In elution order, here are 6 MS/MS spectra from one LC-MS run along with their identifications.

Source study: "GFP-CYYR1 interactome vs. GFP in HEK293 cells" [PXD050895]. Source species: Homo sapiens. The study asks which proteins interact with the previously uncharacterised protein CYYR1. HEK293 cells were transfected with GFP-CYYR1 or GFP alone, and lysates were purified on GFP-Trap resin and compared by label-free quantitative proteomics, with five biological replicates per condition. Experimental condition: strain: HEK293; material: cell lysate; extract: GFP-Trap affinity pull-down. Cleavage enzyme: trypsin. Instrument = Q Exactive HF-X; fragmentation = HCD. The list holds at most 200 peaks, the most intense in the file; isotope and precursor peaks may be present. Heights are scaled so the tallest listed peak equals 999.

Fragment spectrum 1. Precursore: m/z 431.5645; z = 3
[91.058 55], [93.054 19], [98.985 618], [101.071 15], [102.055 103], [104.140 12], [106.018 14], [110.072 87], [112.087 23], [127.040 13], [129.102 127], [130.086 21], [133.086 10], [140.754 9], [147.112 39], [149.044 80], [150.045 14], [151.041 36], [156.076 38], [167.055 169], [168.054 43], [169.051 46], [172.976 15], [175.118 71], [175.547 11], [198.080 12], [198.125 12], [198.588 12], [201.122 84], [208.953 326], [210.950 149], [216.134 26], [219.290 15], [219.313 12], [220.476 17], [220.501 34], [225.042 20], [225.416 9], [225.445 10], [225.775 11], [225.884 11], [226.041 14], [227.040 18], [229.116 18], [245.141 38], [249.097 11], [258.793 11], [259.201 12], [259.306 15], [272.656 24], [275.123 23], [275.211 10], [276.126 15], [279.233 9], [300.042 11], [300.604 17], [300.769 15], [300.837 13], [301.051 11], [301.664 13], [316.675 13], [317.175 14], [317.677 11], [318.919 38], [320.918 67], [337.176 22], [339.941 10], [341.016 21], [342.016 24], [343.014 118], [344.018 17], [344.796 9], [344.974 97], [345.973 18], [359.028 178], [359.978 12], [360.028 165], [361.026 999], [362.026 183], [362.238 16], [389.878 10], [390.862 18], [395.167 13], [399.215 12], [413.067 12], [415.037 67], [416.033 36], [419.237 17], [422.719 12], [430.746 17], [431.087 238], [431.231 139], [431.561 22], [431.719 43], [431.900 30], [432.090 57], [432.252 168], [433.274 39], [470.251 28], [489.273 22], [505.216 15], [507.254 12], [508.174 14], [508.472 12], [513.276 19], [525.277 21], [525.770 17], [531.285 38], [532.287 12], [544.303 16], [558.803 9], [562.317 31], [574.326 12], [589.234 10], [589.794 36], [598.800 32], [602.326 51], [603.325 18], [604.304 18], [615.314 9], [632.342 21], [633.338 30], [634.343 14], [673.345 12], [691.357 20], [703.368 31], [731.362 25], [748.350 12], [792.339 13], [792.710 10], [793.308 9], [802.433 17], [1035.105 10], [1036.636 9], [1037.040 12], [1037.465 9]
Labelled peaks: 147.112 is y1; 362.238 is y3; 433.274 is y4; 562.317 is y5; 691.357 is y6; 525.277 is y10++; 531.285 is b5; 602.326 is b6; 301.664 is b6++; 731.362 is b7; 129.102 is y1-H2O; 130.086 is y1-NH3; 544.303 is y5-H2O; 272.656 is y5-H2O++; 673.345 is y6-H2O; 337.176 is y6-H2O++; 513.276 is b5-H2O; 574.326 is a6; 431.561 is precursor+++; 102.055 is imm(E); 112.087 is imm(R-NH3); 431.900 is precursor+++ M+1; 532.287 is b5 M+1; 603.325 is b6 M+1
Possible sequences:
  SRLSSAEEASKK (0.90)
Protein's organism: Homo sapiens
Further peaks fit a co-eluting peptide: VEQHVVDGKER, charge 3, m/z 432.56; its peaks: 175.118 is y1; 229.116 is b2; 432.252 is y3; 489.273 is y4; 604.304 is y5; 703.368 is y6; 802.433 is y7

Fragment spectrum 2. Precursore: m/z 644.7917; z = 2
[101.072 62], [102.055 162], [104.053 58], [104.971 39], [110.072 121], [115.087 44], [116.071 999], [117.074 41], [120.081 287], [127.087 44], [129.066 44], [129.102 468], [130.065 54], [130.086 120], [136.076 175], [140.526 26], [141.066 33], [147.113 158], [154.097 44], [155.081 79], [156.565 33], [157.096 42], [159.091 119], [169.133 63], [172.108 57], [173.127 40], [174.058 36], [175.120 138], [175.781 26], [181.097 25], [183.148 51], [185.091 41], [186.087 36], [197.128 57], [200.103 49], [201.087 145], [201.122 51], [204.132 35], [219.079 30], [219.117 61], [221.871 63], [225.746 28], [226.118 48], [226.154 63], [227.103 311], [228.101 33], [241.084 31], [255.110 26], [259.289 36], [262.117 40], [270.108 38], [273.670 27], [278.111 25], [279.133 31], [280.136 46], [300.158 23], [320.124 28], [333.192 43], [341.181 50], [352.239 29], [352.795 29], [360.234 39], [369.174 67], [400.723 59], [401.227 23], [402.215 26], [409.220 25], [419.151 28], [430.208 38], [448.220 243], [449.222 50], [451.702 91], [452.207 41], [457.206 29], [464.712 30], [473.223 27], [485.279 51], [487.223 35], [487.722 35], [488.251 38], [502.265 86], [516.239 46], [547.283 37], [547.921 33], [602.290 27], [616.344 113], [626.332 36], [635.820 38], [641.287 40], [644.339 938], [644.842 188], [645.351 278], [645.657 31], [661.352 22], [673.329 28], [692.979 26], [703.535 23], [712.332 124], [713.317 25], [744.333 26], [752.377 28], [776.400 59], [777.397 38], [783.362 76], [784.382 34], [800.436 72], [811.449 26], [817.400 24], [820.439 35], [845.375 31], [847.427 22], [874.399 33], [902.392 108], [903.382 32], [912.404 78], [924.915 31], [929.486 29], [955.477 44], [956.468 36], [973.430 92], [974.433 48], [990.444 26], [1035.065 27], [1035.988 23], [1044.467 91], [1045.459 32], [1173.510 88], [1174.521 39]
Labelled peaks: 116.071 is y1; 262.117 is b3; 602.290 is b6; 673.329 is b7; 845.375 is b9; 902.392 is b10; 451.702 is b10++; 973.430 is b11; 487.223 is b11++; 1044.467 is b12; 1173.510 is b13; 227.103 is y2-H2O; 369.174 is y4-H2O; 912.404 is y10-H2O; 712.332 is b8-H2O; 713.317 is b8-NH3; 874.399 is a10; 200.103 is int GAA; 341.181 is int PKD; 488.251 is int FPKD; 102.055 is imm(E); 120.081 is imm(F); 117.074 is y1 M+1; 452.207 is b10++ M+1; 487.722 is b11++ M+1; 974.433 is b11 M+1; 1174.521 is b13 M+1
Possible sequences:
  GGFPKDAGDGAAEP (0.99)
Protein's organism: Homo sapiens

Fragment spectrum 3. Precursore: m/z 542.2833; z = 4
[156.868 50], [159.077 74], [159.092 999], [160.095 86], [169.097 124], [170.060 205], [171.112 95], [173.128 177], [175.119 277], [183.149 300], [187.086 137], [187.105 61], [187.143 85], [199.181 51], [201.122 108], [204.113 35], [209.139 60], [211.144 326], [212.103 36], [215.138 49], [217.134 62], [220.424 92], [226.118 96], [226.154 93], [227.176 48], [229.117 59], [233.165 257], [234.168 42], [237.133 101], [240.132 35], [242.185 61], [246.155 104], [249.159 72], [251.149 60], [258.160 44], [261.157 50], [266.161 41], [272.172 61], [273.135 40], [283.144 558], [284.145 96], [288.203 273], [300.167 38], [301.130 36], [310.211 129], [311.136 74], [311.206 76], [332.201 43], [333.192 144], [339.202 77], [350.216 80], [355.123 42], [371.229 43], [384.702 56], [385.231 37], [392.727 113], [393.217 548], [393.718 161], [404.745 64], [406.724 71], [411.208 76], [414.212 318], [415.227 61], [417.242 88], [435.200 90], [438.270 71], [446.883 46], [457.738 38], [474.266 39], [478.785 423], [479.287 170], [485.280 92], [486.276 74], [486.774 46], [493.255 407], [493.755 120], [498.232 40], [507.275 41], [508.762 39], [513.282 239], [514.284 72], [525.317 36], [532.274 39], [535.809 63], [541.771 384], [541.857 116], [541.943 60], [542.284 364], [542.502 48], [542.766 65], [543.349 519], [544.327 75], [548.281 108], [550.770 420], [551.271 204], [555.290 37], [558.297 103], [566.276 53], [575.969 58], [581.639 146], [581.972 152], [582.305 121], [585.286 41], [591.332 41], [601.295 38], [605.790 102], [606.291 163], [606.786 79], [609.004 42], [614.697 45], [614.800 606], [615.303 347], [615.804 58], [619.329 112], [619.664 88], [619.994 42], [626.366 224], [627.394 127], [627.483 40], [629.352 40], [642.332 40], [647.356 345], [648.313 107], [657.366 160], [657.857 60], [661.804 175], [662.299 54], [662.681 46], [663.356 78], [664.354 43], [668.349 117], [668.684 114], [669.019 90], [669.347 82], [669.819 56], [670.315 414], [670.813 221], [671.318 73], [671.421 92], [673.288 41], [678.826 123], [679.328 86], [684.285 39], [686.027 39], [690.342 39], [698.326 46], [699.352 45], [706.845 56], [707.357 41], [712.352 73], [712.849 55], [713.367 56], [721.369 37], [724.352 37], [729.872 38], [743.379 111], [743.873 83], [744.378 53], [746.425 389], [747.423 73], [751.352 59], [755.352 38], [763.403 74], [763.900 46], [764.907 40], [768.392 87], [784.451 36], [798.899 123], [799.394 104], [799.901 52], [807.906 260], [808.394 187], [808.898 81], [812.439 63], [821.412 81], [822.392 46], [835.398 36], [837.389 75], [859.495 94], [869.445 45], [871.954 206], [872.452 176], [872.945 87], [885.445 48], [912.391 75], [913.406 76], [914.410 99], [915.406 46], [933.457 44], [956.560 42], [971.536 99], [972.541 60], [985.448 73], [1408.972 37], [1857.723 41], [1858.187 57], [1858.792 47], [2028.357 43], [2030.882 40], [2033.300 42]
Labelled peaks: 333.192 is y2; 272.172 is y4++; 671.421 is y5; 404.745 is y6++; 971.536 is y7; 486.276 is y7++; 535.809 is y8++; 657.366 is y10++; 743.379 is y12++; 807.906 is y13++; 871.954 is y14++; 581.639 is y14+++; 619.329 is y15+++; 668.349 is y16+++; 311.136 is b2; 525.317 is y4-H2O; 798.899 is y13-H2O++; 663.356 is b5-H2O; 835.398 is b7-H2O; 283.144 is a2; 542.284 is precursor++++; 371.229 is int IKE; 159.092 is imm(W); 160.095 is imm(W) M+1; 284.145 is a2 M+1; 486.774 is y7++ M+1; 581.972 is y14+++ M+1; 582.305 is y14+++ M+2; 619.664 is y15+++ M+1; 619.994 is y15+++ M+2; 664.354 is b5-H2O M+1; 668.684 is y16+++ M+1; 669.019 is y16+++ M+2; 799.394 is y13-H2O++ M+1; 799.901 is y13-H2O++ M+2; 872.452 is y14++ M+1; 972.541 is y7 M+1
Possible sequences:
  YFIKEGDGWVYHKPLWK (0.99)
Protein's organism: Homo sapiens
Further peaks fit a co-eluting peptide: YLHVLWQQDAEPRDELR, charge 4, m/z 542.78; its peaks: 175.119 is y1; 288.203 is y2; 414.212 is b3; 417.242 is y3; 513.282 is b4; 532.274 is y4; 626.366 is b5; 812.439 is b6

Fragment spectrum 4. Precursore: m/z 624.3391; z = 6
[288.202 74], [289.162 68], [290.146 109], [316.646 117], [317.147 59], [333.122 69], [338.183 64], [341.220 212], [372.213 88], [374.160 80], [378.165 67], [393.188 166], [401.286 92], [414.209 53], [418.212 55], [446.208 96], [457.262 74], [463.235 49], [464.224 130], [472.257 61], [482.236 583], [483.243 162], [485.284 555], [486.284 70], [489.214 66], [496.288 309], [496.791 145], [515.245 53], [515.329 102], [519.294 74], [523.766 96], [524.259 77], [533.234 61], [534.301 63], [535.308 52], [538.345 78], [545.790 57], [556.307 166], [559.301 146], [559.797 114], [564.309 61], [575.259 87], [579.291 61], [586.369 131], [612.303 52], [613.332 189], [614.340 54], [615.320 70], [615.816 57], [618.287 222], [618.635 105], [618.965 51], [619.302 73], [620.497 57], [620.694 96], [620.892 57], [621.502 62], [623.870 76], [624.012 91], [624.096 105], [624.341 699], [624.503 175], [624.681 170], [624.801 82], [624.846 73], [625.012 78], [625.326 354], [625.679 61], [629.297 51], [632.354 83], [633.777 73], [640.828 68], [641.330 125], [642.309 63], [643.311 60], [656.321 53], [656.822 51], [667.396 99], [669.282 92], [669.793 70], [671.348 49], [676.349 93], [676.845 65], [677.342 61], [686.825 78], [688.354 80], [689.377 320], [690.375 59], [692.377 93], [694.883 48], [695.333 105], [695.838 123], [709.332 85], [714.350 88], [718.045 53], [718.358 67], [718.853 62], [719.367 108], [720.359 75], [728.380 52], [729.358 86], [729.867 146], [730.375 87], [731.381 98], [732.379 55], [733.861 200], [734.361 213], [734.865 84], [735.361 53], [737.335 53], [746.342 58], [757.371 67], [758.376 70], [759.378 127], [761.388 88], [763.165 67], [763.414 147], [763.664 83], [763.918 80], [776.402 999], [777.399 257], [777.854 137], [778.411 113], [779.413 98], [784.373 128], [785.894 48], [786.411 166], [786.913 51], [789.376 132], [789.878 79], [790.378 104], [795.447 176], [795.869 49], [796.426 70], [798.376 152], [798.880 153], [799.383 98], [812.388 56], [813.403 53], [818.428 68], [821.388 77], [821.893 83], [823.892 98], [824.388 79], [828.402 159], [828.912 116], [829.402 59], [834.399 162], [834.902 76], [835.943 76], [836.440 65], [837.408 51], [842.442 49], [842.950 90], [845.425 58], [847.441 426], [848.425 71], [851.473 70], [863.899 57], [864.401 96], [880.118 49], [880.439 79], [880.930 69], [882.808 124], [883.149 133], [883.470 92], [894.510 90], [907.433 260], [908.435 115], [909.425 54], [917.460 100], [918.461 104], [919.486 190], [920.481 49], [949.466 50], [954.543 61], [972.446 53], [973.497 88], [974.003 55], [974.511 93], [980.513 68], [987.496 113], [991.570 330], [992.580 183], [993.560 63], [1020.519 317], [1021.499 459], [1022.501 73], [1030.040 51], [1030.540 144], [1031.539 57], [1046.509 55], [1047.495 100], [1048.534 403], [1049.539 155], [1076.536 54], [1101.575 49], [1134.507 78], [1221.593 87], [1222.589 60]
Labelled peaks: 288.202 is y2; 401.286 is y3; 538.345 is y4; 667.396 is y5; 795.447 is y6; 894.510 is y7; 991.570 is y8; 496.288 is y8++; 882.808 is y23+++; 338.183 is b3; 482.236 is b5; 579.291 is b6; 290.146 is b6++; 692.377 is b7; 880.439 is b9; 763.414 is b22+++; 464.224 is b5-H2O; 761.388 is b8-H2O; 949.466 is b10-H2O; 694.883 is b14-H2O++; 1030.540 is b20-NH3++; 621.502 is precursor-NH3^6; 624.341 is precursor^6; 483.243 is b5 M+1; 496.791 is y8++ M+1; 624.503 is precursor^6 M+1; 883.149 is y23+++ M+1; 992.580 is y8 M+1
Possible sequences:
  HSISGPISTSKPLTALSDKRPNYGEIPVQEHLLR (0.90)
Protein's organism: Homo sapiens

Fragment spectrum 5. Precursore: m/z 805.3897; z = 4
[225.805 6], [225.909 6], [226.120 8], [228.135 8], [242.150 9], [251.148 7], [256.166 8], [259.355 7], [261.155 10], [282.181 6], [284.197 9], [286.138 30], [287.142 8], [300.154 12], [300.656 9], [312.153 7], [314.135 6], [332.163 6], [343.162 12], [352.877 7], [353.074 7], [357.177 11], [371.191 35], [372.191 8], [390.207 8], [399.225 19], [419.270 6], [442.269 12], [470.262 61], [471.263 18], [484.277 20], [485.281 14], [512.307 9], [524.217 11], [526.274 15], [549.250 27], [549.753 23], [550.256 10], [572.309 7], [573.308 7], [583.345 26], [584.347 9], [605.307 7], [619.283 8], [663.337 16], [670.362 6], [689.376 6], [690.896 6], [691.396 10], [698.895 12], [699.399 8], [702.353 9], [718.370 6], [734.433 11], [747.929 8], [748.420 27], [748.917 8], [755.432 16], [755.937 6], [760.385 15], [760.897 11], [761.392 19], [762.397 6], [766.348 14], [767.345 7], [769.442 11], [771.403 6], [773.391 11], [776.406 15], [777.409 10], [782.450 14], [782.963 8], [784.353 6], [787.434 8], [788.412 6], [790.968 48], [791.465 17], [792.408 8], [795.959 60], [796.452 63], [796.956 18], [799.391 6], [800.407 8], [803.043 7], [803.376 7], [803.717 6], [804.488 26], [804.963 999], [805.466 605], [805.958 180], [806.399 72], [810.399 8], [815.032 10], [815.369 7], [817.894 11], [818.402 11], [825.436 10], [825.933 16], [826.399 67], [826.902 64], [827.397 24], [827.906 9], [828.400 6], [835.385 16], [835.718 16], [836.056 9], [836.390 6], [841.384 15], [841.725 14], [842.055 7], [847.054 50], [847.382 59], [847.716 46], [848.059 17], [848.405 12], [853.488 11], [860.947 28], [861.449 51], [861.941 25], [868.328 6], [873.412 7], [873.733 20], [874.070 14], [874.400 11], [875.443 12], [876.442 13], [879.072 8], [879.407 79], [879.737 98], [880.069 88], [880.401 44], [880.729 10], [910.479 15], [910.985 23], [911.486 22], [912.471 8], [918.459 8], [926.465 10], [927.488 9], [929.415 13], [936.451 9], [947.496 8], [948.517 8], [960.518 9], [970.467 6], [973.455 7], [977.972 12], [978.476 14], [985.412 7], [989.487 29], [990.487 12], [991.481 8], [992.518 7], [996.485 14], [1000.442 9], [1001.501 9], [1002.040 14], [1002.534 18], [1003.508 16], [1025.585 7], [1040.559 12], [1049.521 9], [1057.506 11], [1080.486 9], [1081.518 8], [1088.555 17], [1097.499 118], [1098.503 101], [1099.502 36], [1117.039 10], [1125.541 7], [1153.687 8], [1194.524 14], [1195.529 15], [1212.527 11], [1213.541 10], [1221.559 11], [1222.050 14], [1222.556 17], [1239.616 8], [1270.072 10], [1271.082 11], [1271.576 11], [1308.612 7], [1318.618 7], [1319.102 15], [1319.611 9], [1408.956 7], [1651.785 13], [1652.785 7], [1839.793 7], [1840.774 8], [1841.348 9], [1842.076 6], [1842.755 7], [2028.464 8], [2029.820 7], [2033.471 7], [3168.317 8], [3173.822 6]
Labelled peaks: 261.155 is y2; 526.274 is y4; 663.337 is y5; 810.399 is y6; 996.485 is y7; 1239.616 is y9; 1651.785 is y13; 826.399 is y13++; 926.465 is y15++; 977.972 is y16++; 1221.559 is y21++; 1270.072 is y22++; 847.054 is y22+++; 1318.618 is y23++; 879.407 is y23+++; 284.197 is b3; 399.225 is b4; 470.262 is b5; 583.345 is b6; 817.894 is y13-NH3++; 1212.527 is y21-H2O++; 1088.555 is b11-H2O; 442.269 is a5; 282.181 is int ALP; 286.138 is int VDA; 300.154 is int DAL; 314.135 is int PTD; 524.217 is int PPPCE; 550.256 is int FHHQ; 287.142 is int VDA M+1; 471.263 is b5 M+1; 584.347 is b6 M+1; 818.402 is y13-NH3++ M+1; 826.902 is y13++ M+1; 827.397 is y13++ M+2; 827.906 is y13++ M+3; 847.382 is y22+++ M+1; 847.716 is y22+++ M+2; 879.737 is y23+++ M+1; 880.069 is y23+++ M+2; 880.401 is y23+++ M+3; 978.476 is y16++ M+1; 1652.785 is y13 M+1
Possible sequences:
  AIVDALPPPCESACTVPTDVDKWFHHQKN (0.99)
Protein's organism: Homo sapiens
Further peaks fit a co-eluting peptide: MKEIAEAYLGKTVTNAVVTVPAYFNDSQR, charge 4, m/z 804.67; its peaks: 390.207 is y3; 573.308 is b5; 619.283 is y5; 702.353 is b6; 766.348 is y6; 773.391 is b7; 929.415 is y7; 936.451 is b8; 1097.499 is y9

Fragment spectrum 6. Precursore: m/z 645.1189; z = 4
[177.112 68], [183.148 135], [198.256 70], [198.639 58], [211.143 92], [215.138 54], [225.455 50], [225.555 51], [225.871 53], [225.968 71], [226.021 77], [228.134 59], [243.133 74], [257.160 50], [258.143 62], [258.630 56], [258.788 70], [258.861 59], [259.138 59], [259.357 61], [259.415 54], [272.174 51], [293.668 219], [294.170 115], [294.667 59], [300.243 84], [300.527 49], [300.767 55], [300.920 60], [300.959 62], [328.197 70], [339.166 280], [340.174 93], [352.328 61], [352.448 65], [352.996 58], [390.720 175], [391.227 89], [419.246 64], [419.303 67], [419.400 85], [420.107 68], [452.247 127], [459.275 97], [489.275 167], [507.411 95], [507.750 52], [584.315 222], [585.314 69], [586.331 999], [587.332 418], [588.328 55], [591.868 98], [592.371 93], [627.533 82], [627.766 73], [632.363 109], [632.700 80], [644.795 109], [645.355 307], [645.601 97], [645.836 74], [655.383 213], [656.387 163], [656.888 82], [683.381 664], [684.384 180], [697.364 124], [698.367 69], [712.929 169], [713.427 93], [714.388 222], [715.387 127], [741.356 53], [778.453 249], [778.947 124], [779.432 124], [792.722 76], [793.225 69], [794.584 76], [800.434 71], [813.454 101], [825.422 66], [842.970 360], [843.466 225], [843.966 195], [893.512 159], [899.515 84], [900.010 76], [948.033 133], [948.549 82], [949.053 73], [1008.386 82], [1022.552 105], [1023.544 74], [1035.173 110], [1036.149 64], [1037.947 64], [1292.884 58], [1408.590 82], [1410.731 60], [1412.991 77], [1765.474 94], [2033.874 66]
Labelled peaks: 591.868 is y10++; 712.929 is y12++; 778.453 is y13++; 842.970 is y14++; 899.515 is y15++; 948.033 is y16++; 632.363 is y16+++; 584.315 is b6; 683.381 is b7; 390.720 is b8++; 893.512 is b9; 1022.552 is b10; 257.160 is y2-H2O; 258.143 is y2-NH3; 655.383 is a7; 228.134 is int GAV; 585.314 is b6 M+1; 592.371 is y10++ M+1; 632.700 is y16+++ M+1; 656.387 is a7 M+1; 684.384 is b7 M+1; 713.427 is y12++ M+1; 843.466 is y14++ M+1; 843.966 is y14++ M+2; 900.010 is y15++ M+1
Possible sequences:
  AVERGAVPLEMLEIALRNLNLQK (0.90)
Protein's organism: Homo sapiens